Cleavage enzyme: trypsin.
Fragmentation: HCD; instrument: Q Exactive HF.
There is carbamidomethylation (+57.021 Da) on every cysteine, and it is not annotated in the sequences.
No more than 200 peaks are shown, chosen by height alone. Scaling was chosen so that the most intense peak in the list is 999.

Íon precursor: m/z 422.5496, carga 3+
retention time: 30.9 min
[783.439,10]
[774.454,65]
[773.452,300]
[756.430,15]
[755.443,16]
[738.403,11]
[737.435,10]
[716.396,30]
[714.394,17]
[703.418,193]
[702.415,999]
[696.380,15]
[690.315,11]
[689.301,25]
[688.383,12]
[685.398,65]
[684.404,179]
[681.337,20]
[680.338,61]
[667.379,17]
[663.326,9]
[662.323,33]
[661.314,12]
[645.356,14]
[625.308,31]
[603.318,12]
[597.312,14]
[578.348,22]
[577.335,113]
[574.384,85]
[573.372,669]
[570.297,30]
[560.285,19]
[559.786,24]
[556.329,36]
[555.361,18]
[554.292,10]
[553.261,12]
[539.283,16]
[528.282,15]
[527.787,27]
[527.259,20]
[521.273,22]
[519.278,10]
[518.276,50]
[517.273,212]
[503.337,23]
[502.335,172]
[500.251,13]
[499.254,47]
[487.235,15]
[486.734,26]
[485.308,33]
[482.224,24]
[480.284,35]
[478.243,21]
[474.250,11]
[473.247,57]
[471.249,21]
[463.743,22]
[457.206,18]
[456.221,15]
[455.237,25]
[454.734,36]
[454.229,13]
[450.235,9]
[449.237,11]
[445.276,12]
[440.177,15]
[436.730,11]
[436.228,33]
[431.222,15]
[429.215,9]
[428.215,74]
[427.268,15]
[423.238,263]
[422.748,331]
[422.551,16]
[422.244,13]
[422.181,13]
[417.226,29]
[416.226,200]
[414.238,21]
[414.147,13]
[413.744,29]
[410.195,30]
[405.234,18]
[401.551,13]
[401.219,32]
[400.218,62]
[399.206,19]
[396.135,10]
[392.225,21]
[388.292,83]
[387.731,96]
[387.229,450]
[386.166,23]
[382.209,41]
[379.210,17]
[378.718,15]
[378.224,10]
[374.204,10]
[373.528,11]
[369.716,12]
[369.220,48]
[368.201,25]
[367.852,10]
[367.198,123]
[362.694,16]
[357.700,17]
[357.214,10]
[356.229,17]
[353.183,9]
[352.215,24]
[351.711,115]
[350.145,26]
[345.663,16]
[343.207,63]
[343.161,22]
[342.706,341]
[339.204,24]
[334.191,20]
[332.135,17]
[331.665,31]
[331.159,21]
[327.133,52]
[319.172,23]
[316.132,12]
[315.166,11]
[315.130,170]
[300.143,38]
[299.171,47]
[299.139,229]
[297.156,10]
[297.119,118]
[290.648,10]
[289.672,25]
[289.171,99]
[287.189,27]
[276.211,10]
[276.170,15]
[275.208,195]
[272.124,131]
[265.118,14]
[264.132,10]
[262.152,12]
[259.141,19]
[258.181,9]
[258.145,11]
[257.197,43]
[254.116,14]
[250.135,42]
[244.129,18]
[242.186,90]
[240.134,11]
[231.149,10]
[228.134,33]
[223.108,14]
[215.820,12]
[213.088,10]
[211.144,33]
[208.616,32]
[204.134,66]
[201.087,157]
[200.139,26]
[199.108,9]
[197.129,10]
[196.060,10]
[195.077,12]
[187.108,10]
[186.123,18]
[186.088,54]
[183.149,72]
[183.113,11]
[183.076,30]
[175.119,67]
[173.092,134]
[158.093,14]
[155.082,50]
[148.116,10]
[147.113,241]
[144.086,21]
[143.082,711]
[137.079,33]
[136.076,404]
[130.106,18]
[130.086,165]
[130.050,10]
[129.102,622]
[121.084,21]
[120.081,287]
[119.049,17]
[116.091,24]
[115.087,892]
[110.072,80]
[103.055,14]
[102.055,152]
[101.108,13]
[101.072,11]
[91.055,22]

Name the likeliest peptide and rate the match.
FKEM[Oxidation]HPIYGK 99%

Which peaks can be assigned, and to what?
101.108 -> K immonium, 102.055 -> E immonium, 110.072 -> H immonium, 120.081 -> F immonium, 121.084 -> F immonium isotope, 129.102 -> y1-H2O, 130.086 -> y1-NH3, 130.106 -> y1-H2O isotope, 136.076 -> Y immonium, 137.079 -> Y immonium isotope, 147.113 -> y1, 148.116 -> y1 isotope, 186.123 -> y2-H2O, 187.108 -> y2-NH3, 204.134 -> y2, 259.141 -> b2-NH3, 276.170 -> b2, 289.171 -> y5^2, 289.672 -> y5^2 isotope, 357.700 -> y6^2, 367.198 -> y3, 368.201 -> y3 isotope, 373.528 -> y9^3, 401.219 -> precursor-CH4SO^3, 401.551 -> precursor-CH4SO^3 isotope, 422.551 -> precursor^3, 431.222 -> y7^2, 480.284 -> y4, 486.734 -> y8-H2O^2, 487.235 -> y8-H2O^2 isotope, 527.787 -> y9-CH4SO^2, 559.786 -> y9^2, 560.285 -> y9^2 isotope, 577.335 -> y5, 625.308 -> b5-CH4SO, 714.394 -> y6